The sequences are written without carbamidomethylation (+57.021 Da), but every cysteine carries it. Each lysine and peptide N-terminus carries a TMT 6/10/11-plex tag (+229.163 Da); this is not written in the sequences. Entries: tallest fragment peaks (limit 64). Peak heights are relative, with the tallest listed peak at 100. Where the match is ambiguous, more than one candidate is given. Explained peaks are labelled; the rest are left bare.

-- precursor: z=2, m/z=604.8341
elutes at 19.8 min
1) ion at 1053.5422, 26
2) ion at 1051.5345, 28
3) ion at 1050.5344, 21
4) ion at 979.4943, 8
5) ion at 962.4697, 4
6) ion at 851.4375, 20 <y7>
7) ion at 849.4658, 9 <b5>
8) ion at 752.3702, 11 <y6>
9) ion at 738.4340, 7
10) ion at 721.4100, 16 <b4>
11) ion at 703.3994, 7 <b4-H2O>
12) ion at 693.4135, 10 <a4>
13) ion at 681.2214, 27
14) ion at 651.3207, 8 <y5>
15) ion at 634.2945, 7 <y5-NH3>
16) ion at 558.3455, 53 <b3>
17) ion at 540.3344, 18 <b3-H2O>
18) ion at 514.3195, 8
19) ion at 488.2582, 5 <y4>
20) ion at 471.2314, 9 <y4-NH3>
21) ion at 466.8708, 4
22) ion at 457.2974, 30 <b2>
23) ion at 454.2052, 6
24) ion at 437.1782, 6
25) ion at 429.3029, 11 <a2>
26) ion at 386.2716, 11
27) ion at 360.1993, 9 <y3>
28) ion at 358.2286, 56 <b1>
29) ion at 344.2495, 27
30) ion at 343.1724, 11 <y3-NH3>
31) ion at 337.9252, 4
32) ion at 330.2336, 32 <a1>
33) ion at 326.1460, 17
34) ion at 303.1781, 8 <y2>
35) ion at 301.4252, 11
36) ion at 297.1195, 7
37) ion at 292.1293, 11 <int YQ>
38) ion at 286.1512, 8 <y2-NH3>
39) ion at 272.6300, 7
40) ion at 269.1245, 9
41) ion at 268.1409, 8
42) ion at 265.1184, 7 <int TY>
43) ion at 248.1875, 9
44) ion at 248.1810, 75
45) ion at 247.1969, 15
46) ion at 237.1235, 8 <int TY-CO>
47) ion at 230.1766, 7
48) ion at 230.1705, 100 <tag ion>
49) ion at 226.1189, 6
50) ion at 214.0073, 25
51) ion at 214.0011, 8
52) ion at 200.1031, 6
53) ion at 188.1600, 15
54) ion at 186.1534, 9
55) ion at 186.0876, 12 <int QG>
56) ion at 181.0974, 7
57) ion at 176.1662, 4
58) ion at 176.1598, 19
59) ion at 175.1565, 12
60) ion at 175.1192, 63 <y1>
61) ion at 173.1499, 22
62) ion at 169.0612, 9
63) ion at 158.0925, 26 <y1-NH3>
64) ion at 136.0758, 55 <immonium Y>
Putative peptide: QVTYQGQR
Confidence in the match: almost certain, 99%
Modifications: only the fixed ones | Matched intensity: 56% | Protein match: Calpain-1 catalytic subunit (Capn1, O35350) | Protein positions: 281-288 | Organism: Mus musculus | Measured neutral mass: 1207.654 Da

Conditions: The sample is from Mus musculus. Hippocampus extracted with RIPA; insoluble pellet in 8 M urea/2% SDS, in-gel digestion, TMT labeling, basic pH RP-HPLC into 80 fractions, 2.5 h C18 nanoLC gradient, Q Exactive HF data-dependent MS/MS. Conditions of this sample: run type: fraction series; material: hippocampus; time: 12 months of age; extract: RIPA-insoluble fraction (8 M urea, 2% SDS); tmt mix: wild type and N40K transgenic; fraction: 34. Enzymatic digestion was performed using trypsin. Instrument and fragmentation method: Q Exactive HF, HCD.